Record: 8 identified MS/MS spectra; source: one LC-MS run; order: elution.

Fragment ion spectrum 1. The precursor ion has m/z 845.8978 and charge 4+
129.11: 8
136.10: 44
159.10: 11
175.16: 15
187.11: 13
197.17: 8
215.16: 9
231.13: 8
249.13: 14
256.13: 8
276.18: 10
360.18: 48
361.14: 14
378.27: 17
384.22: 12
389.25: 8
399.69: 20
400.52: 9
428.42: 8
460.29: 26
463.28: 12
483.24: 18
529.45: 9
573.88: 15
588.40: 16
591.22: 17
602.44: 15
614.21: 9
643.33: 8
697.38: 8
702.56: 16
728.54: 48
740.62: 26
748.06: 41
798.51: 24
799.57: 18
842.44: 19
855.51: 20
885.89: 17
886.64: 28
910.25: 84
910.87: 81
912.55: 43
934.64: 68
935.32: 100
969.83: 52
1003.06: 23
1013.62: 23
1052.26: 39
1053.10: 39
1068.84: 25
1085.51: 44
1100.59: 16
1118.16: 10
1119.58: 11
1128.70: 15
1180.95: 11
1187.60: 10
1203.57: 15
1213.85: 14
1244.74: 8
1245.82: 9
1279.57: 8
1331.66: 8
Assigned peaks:
* 136.10 = Imm-Y
* 159.10 = Imm-W
* 175.16 = y1
* 231.13 = b2
* 276.18 = y2
* 389.25 = y3
* 428.42 = y8++
* 460.29 = y4
* 573.88 = b10++
* 588.40 = y5
* 602.44 = b11++
* 697.38 = b6
* 702.56 = b13++
* 798.51 = y7
* 842.44 = b7-H2O
* 855.51 = y8
* 912.55 = y9
* 1013.62 = y10
* 1068.84 = b19++
* 1100.59 = y11
* 1118.16 = y22++
* 1187.60 = y12
* 1203.57 = b11
* 1244.74 = y13
* 1331.66 = y14
Leading candidate: TEHNQSYSQAGVTETEWTSGSSTGGPLQALTR 0.99
Precursor error: +2.0 ppm | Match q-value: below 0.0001 | Stretches of unproven order: T1-E2, H3-S6, Y7-A10, V12-T13, E14-T18, P26-L27

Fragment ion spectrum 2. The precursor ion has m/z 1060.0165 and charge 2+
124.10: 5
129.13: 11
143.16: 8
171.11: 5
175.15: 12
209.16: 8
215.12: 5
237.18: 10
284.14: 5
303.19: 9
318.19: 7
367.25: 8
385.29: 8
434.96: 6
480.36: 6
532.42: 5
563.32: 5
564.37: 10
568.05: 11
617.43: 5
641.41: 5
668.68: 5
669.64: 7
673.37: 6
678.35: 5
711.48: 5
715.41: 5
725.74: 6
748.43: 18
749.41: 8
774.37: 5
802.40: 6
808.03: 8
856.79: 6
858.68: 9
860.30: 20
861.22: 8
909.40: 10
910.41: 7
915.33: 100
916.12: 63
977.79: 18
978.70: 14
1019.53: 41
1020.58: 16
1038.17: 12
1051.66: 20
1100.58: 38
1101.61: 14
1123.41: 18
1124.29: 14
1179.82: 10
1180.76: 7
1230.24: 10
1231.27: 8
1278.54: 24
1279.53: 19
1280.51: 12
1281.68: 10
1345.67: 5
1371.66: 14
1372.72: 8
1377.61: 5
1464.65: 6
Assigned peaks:
* 175.15 = y1
* 303.19 = y3
* 564.37 = y6 or b4
* 568.05 = y12++
* 617.43 = y7-H2O
* 673.37 = y14++
* 748.43 = y8
* 749.41 = y8 iso1
* 774.37 = b6
* 1019.53 = y11
* 1020.58 = y11 iso1
* 1100.58 = b9
* 1101.61 = b9 iso1
* 1345.67 = y14
* 1371.66 = b12
* 1372.72 = b12 iso1
Leading candidate: [+42.0106]-TTYRPLPNDGVDLAASCGAR 0.90
Precursor error: +1.0 ppm | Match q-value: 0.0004 | Stretches of unproven order: T1-L6, P7-N8, G10-D12, L13-C17, G18-A19

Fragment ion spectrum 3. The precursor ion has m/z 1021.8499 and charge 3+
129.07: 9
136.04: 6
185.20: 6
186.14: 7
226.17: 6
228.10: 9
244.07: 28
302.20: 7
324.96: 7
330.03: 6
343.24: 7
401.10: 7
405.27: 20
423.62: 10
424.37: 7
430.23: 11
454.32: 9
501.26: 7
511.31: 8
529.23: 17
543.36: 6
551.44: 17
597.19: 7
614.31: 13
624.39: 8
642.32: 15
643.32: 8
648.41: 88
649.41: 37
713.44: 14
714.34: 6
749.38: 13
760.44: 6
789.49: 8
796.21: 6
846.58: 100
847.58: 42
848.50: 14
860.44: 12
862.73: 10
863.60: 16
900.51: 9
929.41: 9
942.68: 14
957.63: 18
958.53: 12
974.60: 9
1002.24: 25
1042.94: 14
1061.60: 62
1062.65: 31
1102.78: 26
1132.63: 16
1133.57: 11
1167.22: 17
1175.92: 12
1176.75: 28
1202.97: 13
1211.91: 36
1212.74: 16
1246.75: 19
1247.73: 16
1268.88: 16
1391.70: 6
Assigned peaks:
* 129.07 = b2
* 226.17 = y2-H2O
* 228.10 = b3
* 244.07 = y2
* 324.96 = y6++
* 343.24 = b4
* 430.23 = a5
* 454.32 = y4
* 501.26 = a6
* 511.31 = b6-H2O
* 529.23 = b6
* 551.44 = y5
* 614.31 = a7
* 642.32 = b7
* 643.32 = b7 iso1
* 648.41 = y6
* 649.41 = y6 iso1
* 713.44 = b8
* 714.34 = b8 iso1
* 749.38 = y7
* 846.58 = y8
* 847.58 = y8 iso1
* 860.44 = b9
* 957.63 = b19-H2O++ or y9-NH3
* 974.60 = y9
* 1002.24 = b20++
* 1061.60 = y10
* 1062.65 = y10 iso1
* 1102.78 = y21++
* 1132.63 = y11
* 1133.57 = y11 iso1
* 1167.22 = y22-H2O++
* 1175.92 = y22++
* 1211.91 = y23++
* 1246.75 = y12
* 1247.73 = y12 iso1
Leading candidate: GAVDDAIAFGEKTDQEGLNASQPTPPPLPK 0.99
Precursor error: +2.7 ppm | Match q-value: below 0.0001 | Stretches of unproven order: G1-A2, D5-A6, G10-L18, P27-L28, P29-K30

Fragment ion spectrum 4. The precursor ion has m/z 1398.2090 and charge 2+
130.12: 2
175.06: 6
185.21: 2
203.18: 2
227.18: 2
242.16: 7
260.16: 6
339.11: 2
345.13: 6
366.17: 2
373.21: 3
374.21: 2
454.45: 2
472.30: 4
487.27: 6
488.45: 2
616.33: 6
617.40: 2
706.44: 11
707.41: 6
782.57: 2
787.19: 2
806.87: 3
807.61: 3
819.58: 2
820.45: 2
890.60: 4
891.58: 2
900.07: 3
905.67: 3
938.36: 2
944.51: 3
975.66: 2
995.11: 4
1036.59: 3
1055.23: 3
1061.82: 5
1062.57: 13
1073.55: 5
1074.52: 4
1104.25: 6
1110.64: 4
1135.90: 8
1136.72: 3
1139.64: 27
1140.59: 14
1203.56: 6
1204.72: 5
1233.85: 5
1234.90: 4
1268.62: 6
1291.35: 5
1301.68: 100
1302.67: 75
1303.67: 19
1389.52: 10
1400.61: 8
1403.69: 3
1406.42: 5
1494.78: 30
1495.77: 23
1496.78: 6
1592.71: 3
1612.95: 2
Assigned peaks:
* 175.06 = y1
* 374.21 = y3
* 487.27 = y4
* 488.45 = y4 iso1
* 616.33 = y5
* 617.40 = y5 iso1
* 944.51 = b8
* 1073.55 = b9
* 1074.52 = b9 iso1
* 1139.64 = y10
* 1140.59 = y10 iso1
* 1268.62 = y11
* 1301.68 = b11
* 1302.67 = b11 iso1
* 1389.52 = prec-H2O++
* 1494.78 = y13
* 1495.77 = y13 iso1
* 1592.71 = y14-NH3
Leading candidate: VSIPERYVELDPEEPPSLEELQAR 0.90
Precursor error: +0.3 ppm | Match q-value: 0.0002 | Stretches of unproven order: V1-V8, L10-D11, P12-E13, P15-E19, Q22-A23

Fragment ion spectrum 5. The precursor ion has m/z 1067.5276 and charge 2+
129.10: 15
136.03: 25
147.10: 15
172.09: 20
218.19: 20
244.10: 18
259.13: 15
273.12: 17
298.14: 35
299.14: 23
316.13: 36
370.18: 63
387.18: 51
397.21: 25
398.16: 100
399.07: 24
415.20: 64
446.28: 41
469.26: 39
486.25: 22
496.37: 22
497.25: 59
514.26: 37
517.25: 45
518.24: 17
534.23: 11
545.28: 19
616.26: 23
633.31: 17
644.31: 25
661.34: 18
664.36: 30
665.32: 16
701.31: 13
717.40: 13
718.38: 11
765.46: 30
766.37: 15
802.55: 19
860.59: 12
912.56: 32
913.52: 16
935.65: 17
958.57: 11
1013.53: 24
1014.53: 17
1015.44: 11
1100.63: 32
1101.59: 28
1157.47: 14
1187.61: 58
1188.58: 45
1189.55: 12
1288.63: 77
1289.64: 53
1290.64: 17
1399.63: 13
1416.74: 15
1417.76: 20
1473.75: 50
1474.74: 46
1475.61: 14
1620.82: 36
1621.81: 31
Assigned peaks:
* 129.10 = y1-H2O
* 147.10 = y1
* 172.09 = b2
* 218.19 = y2
* 259.13 = b3
* 298.14 = b4-H2O
* 316.13 = b4
* 387.18 = a5
* 397.21 = b5-H2O
* 398.16 = b5-NH3
* 399.07 = b5-NH3 iso1
* 415.20 = b5
* 446.28 = y4
* 486.25 = a6
* 496.37 = b6-H2O
* 497.25 = b6-NH3
* 514.26 = b6
* 517.25 = y5
* 518.24 = y5 iso1
* 633.31 = a7
* 644.31 = b7-NH3
* 661.34 = b7
* 664.36 = y6
* 665.32 = y6 iso1
* 701.31 = b8-NH3
* 718.38 = b8
* 765.46 = y7
* 766.37 = y7 iso1
* 860.59 = y16++
* 912.56 = y8
* 913.52 = y8 iso1
* 1013.53 = y9
* 1014.53 = y9 iso1
* 1100.63 = y10
* 1187.61 = y11
* 1188.58 = y11 iso1
* 1288.63 = y12
* 1289.64 = y12 iso1
* 1399.63 = y13-NH3
* 1416.74 = y13
* 1473.75 = y14
* 1474.74 = y14 iso1
* 1620.82 = y15
* 1621.81 = y15 iso1
Leading candidate: NGSGVVFGQTSSTFTFADLAK 0.99
Precursor error: +1.3 ppm | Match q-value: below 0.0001 | Stretches of unproven order: N1-G2, D18-L19

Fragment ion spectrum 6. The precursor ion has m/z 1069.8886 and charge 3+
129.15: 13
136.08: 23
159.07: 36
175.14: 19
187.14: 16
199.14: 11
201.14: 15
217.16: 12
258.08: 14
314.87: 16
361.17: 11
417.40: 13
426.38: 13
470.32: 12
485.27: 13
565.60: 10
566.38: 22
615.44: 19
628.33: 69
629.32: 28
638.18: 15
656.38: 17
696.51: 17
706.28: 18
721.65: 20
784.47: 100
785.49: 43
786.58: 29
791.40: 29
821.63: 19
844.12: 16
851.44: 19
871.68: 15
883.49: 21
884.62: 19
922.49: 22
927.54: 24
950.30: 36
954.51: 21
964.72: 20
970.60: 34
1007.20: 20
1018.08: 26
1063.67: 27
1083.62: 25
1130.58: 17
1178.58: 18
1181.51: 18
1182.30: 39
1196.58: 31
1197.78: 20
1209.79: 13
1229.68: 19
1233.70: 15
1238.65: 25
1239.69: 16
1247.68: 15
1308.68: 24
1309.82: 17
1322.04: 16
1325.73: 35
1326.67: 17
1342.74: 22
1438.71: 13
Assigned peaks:
* 129.15 = y1-H2O
* 136.08 = Imm-Y
* 470.32 = b4
* 615.44 = b11++
* 721.65 = b13++
* 784.47 = y7
* 785.49 = y7 iso1
* 821.63 = b15++
* 883.49 = y8
* 950.30 = b18++
* 970.60 = y9
* 1083.62 = y10
* 1130.58 = b10
* 1196.58 = y11
* 1197.78 = y11 iso1
* 1325.73 = b12-NH3
* 1326.67 = b12-NH3 iso1
* 1342.74 = b12
Leading candidate: NLNQHSGSYEVIVAEGEALLLSVPPGEEKK 0.90
Precursor error: -0.6 ppm | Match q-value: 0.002 | Stretches of unproven order: N1-Q4, H5-E10, A14-E15, G16-A18, P24-K30

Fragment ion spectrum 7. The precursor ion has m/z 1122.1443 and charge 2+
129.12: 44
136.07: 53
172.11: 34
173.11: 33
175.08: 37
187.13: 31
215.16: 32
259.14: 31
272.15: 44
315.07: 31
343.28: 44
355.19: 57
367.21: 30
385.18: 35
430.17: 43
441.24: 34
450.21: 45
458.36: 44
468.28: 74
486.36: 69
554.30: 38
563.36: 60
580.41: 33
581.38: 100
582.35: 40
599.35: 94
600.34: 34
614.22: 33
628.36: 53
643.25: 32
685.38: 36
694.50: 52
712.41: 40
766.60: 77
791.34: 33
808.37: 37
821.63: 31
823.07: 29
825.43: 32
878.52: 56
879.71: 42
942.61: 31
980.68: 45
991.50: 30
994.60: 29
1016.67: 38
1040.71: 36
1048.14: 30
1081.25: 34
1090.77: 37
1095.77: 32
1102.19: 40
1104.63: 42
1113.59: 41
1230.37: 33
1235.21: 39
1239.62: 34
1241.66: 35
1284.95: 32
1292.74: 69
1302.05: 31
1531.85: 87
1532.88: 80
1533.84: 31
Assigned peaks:
* 175.08 = y1
* 187.13 = a2
* 215.16 = b2
* 272.15 = y2
* 343.28 = y3
* 355.19 = b4-H2O
* 468.28 = b5-H2O
* 486.36 = b5
* 581.38 = b6-H2O
* 582.35 = b6-H2O iso1
* 599.35 = b6
* 600.34 = b6 iso1
* 694.50 = b7-H2O
* 712.41 = b7
* 766.60 = y15++
* 823.07 = y16++
* 878.52 = y8
* 1292.74 = y12
* 1531.85 = y15
* 1532.88 = y15 iso1
Leading candidate: TLSALLLPAAGLEDVSLHVAPR 0.90
Precursor error: +2.5 ppm | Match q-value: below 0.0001 | Stretches of unproven order: T1-L2, S3-L5, P8-A10, G11-D14, V15-V19

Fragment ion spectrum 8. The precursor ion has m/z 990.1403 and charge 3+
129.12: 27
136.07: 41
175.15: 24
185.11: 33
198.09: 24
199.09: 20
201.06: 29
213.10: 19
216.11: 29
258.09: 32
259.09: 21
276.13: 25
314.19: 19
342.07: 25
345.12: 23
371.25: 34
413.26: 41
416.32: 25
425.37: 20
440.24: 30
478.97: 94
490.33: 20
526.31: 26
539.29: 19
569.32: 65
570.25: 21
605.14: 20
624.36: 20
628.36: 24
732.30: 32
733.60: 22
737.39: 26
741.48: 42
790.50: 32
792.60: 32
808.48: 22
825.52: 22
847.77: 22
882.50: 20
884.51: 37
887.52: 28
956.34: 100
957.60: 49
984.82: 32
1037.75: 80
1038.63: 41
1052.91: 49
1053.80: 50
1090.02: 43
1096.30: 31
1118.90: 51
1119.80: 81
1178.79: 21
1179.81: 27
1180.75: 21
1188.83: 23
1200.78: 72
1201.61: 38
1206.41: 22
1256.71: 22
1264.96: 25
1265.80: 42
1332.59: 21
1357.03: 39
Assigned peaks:
* 136.07 = Imm-Y
* 175.15 = y1
* 213.10 = y3++
* 425.37 = y3
* 440.24 = b4
* 569.32 = b5
* 570.25 = b5 iso1
* 624.36 = y5
* 732.30 = b6
* 737.39 = y6
* 792.60 = y13++
* 884.51 = y7
* 956.34 = y16++
* 1037.75 = y17++
* 1118.90 = y18++
* 1200.78 = y19++
* 1264.96 = y20++
* 1332.59 = y11
Leading candidate: [-17.0265]-QLSQEYYYAQQHNSFVDFLQAHLR 0.99
Precursor error: +1.7 ppm | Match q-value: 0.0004 | Stretches of unproven order: Q1-Q4, A9-Q11, H12-N13, S14-D17, Q20-A21, H22-L23

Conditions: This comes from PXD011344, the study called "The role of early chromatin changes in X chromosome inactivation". Material from Mus musculus was analysed. The study examines the order of chromatin and transcription changes during X chromosome loss of activity, induced by doxycycline-driven Xist expression in female mouse embryonic stem cells. To find HDAC3 interaction partners, anti-FLAG immunoprecipitations from endogenously 3xFLAG-tagged HDAC3 cells were compared with untagged parental cells by label-free mass spectrometry, in five replicates each. Sample details: strain: TX1072 female embryonic stem cell line or derived clone; material: embryonic stem cell nuclear extract; extract: anti-FLAG immunoprecipitation, on-bead digest. Proteins were digested with trypsin. Spectra were acquired by HCD fragmentation; the instrument was Orbitrap Fusion. Expect fragment mass errors of up to 0.5 m/z.